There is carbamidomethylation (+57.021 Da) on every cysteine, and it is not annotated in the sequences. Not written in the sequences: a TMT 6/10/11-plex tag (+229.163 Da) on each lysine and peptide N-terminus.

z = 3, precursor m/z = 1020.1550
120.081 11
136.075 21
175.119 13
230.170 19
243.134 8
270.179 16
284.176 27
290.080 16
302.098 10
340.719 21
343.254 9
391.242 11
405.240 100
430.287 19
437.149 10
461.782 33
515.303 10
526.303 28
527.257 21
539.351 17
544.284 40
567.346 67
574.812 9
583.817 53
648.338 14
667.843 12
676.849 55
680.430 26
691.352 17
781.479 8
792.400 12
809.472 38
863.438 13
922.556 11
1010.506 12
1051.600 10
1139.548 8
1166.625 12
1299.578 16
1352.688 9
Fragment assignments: {"b5++": 405.240, "b3": 567.346, "b10++": 676.849, "b8++": 583.817, "y5": 544.284, "b5": 809.472, "b6++": 461.782, "b7++": 526.303, "b3++": 284.176, "b4": 680.430, "imm Y": 136.075, "y5-NH3": 527.257, "b4++": 340.719, "cleaved tag": 230.170, "b2": 430.287, "y6": 691.352, "a3": 539.351, "int CE": 290.080, "y11": 1299.578, "b9++": 648.338, "y1": 175.119, "y8": 863.438, "b8": 1166.625, "y7": 792.400, "b10-H2O++": 667.843, "y9": 1010.506, "b6": 922.556, "imm F": 120.081, "b7": 1051.600, "int CEF": 437.149, "int DEG": 302.098, "b1": 343.254, "b8-H2O++": 574.812, "b10": 1352.688, "y10": 1139.548, "int LE": 243.134, "a5": 781.479}
Top candidate: LSHLELEDEGMYICEFATFPTGNR
Confidence: 0.99
Mods: only the fixed ones
Monoisotopic mass: 3057.4415 Da
Precursor error: +0.5 ppm
Explained intensity: 96%
Cleavages seen: 18 of 23
Precursor neutral mass: 3057.443 Da
Order not fixed by the main ion series: M11-I13, P20-N23

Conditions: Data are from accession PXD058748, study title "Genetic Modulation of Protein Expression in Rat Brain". Biological source: Rattus norvegicus. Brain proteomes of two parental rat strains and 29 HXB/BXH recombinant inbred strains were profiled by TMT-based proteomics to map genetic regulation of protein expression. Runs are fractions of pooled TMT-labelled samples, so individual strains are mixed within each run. Sample conditions: material: whole brain. The enzyme used for digestion was trypsin. Setup: Orbitrap Fusion, HCD.